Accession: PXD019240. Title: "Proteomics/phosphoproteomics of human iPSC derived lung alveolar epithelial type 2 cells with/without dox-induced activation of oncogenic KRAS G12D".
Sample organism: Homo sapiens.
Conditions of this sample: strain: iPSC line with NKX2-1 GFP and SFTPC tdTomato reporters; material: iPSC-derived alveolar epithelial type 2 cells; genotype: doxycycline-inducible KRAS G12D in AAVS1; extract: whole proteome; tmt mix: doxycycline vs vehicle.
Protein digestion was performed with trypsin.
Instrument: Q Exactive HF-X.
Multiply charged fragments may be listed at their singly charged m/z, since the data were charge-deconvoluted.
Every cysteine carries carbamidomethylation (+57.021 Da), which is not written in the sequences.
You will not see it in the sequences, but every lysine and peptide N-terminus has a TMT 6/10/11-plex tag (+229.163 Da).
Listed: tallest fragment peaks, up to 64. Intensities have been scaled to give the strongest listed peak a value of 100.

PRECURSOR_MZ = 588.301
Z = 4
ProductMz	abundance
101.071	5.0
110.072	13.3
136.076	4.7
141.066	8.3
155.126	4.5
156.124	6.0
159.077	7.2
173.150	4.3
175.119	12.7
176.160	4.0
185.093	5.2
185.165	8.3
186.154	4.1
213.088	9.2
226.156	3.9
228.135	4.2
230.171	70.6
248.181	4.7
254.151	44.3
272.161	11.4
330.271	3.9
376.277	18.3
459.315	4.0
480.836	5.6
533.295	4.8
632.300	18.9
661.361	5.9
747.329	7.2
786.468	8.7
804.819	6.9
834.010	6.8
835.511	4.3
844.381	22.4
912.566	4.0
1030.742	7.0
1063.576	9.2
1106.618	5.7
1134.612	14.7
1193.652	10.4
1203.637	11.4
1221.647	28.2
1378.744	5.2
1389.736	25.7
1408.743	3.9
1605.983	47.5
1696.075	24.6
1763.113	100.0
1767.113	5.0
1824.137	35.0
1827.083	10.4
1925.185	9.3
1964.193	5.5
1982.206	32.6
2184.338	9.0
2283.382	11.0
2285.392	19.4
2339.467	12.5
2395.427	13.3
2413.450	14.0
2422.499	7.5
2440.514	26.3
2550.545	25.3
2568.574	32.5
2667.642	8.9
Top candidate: ALRTDYNASVSVPDSSGPER [strong, 90%]
Molecular formula: C96[13C]4H161N28[15N]O36 | Theoretical neutral mass: 2349.1764 Da | Matched intensity: 27% | Bonds covered: 8 of 19 | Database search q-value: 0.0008 | Protein: Heterogeneous nuclear ribonucleoprotein K (HNRNPK, P61978) | Protein positions: 67-86 | Order not fixed by the main ion series: A1-D5, Y6-N7, V10-V12, S15-E19
Ion assignments:
230.171: cleaved tag
1221.647: b(9)
1389.736: b(11)-H2O
844.381: y(8)
632.300: y(6)
1134.612: b(8)
175.119: y(1)
1203.637: b(9)-H2O
1193.652: a(9)
1063.576: b(7)
786.468: b(5)
747.329: y(7)
1106.618: a(8)
136.076: imm Y